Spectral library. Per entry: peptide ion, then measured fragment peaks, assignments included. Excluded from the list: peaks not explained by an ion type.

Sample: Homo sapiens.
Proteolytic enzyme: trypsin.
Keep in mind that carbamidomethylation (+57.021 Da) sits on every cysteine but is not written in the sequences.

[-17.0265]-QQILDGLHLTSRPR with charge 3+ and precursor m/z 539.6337
(175.12;75) "y1"
(187.14;17) "int. LT-CO"
(197.13;20) "int. LT-H2O"
(199.18;61) "int. IL-CO"
(201.12;41) "int. LD-CO"
(212.10;51) "a2"
(215.14;19) "int. LT"
(227.18;40) "int. IL"
(229.12;22) "int. LD"
(240.10;234) "b2"
(272.17;52) "y2"
(325.19;106) "a3"
(353.18;123) "b3"
(365.22;29) "y6++"
(422.24;27) "y11+++"
(423.20;25) "int. DGLH"
(490.29;32) "y8++"
(498.28;20) "y4-NH3"
(567.31;26) "y10-H2O++"
(599.33;32) "y5-NH3"
(616.35;35) "y5"
(623.86;35) "y11-H2O++"
(680.39;32) "y12-H2O++"
(712.41;52) "y6-NH3"
(729.44;58) "y6"
(849.48;40) "y7-NH3"
(866.50;163) "y7"
(1019.58;73) "y9-NH3"
(1036.60;938) "y9"
(1134.61;135) "y10-NH3"
(1151.63;999) "y10"
(1247.69;102) "y11-NH3"
(1264.71;979) "y11"
(1377.80;318) "y12"
Certainty: 99%

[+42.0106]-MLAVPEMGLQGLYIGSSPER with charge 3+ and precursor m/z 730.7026
(175.12;54) "y1"
(199.11;87) "int. PE-CO"
(227.10;126) "int. PE"
(287.14;991) "b2"
(358.18;999) "b3"
(415.17;92) "int. PEMG"
(457.25;56) "b4"
(575.28;97) "y5"
(632.30;482) "y6"
(745.39;346) "y7"
(867.44;150) "y16++"
(908.45;380) "y8"
(1078.57;373) "y10"
(1376.73;71) "y13"
(1507.77;68) "y14"
Certainty: 99%

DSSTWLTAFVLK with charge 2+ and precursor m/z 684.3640
(147.11;278) "y1"
(159.09;353) "immonium W"
(175.07;334) "a2"
(185.06;174) "b2-H2O"
(203.07;305) "b2"
(260.20;235) "y2"
(272.09;254) "b3-H2O"
(320.16;140) "int. TAF"
(359.26;111) "y3"
(373.13;249) "b4-H2O"
(419.23;126) "int. TAFV"
(506.34;105) "y4"
(559.21;122) "b5-H2O"
(577.37;193) "y5"
(678.42;837) "y6"
(791.50;999) "y7"
(977.58;540) "y8"
(1078.63;133) "y9"
Certainty: 99%